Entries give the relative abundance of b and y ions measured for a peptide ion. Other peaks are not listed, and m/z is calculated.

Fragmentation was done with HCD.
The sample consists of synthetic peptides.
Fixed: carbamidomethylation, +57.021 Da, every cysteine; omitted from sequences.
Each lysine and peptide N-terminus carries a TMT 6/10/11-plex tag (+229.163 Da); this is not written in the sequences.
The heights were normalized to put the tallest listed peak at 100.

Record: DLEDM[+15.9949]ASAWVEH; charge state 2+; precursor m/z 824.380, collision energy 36
156.08 100 y1
285.12 24 y2
345.20 13 b1
384.19 10 y3
458.28 6 b2
570.27 4 y4
587.32 11 b3
641.30 2 y5
702.35 32 b4
849.39 6 b5
920.42 5 b6
1007.46 9 b7
1078.49 14 b8
1264.57 3 b9
1363.64 1 b10

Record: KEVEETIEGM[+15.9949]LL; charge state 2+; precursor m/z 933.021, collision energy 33
245.19 9 y2
392.22 4 y3
449.24 2 y4
578.29 1 y5
587.43 3 b1
587.84 38 b6 2+
644.38 31 b7 2+
708.90 55 b8 2+
716.47 3 b2
737.41 100 b9 2+
810.93 69 b10 2+
815.54 3 b3
867.47 18 b11 2+
944.58 4 b4
1073.62 6 b5
1174.67 10 b6
1287.76 8 b7
1416.80 10 b8
1473.82 5 b9

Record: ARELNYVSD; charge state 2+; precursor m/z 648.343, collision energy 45
134.04 13 y1
221.08 30 y2
301.21 12 b1
350.22 13 b4 2+
407.24 100 b5 2+
457.31 6 b2
488.77 27 b6 2+
538.31 6 b7 2+
586.35 6 b3
699.44 9 b4
813.48 50 b5
976.54 9 b6

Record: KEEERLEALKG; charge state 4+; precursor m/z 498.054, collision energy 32
294.22 19 b1 2+
358.74 22 b2 2+
377.56 49 b5 3+
415.25 6 b6 3+
423.26 72 b3 2+
433.30 100 y2
458.27 67 b7 3+
481.95 15 b8 3+
487.78 38 b4 2+
508.33 28 y7 2+
519.64 19 b9 3+
546.38 55 y3
572.85 86 y8 2+
617.42 60 y4
622.37 17 b6 2+
637.37 23 y9 2+
686.90 8 b7 2+
701.89 18 y10 2+
722.41 7 b8 2+
746.46 15 y5
778.96 8 b9 2+
859.55 12 y6